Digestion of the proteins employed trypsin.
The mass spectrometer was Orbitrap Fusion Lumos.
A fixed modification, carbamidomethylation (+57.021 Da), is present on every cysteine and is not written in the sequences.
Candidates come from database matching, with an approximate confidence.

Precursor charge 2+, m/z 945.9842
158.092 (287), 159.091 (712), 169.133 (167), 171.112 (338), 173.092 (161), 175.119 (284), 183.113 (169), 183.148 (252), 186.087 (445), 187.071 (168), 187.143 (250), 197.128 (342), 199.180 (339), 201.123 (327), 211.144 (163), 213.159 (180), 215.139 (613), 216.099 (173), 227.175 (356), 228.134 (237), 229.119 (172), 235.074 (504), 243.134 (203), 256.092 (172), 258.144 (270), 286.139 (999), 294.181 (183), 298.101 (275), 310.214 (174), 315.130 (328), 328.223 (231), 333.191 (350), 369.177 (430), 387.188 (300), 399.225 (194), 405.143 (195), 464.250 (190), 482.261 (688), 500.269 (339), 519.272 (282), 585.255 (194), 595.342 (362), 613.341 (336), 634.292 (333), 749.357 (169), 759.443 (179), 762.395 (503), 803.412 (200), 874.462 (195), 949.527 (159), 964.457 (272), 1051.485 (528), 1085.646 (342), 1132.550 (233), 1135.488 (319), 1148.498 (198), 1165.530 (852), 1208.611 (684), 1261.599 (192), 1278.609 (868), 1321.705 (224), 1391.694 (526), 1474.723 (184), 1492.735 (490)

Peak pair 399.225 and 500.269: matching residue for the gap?
The gap amounts to 101.044; the matching residue is threonine (T) at residue mass 101.048.

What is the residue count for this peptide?
A total of 16 residues.

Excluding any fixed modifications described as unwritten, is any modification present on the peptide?
Yes. To report: deamidation on N11.

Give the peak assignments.
y2 +WK at 333.191; y3 +W at 519.272; y4 +D at 634.292; y5 +K at 762.395; y7 +SN[+0.9840] at 964.457; y8 +S at 1051.485; y9 +N at 1165.530; y10 +L at 1278.609; y11 +L at 1391.694; y12 +T at 1492.735; y13++ +L at 803.412; b3 +GDI at 286.139; b4 +L at 399.225; b5 +T at 500.269; y9-NH3 at 1148.498; y10-NH3 at 1261.599; y12-H2O at 1474.723; b5-H2O at 482.261; b6-H2O at 595.342; a3 at 258.144; int LT-CO at 187.143; int LT-H2O at 197.128; int IL-CO at 199.180; int DI-CO at 201.123; int LT at 215.139; int IL at 227.175; int LN at 228.134; int DI at 229.119; int ILT-H2O at 310.214; int ILT at 328.223; immonium W at 159.091

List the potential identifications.
1. GDILTLLNSSN[+0.9840]KDWWK [98%]

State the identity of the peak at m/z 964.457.
m/z 964.457 = y7; the last 7 residues (SNKDWWK), charge 1+.

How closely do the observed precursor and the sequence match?
The calculated m/z comes out at 945.9834, for an error of +0.8 ppm.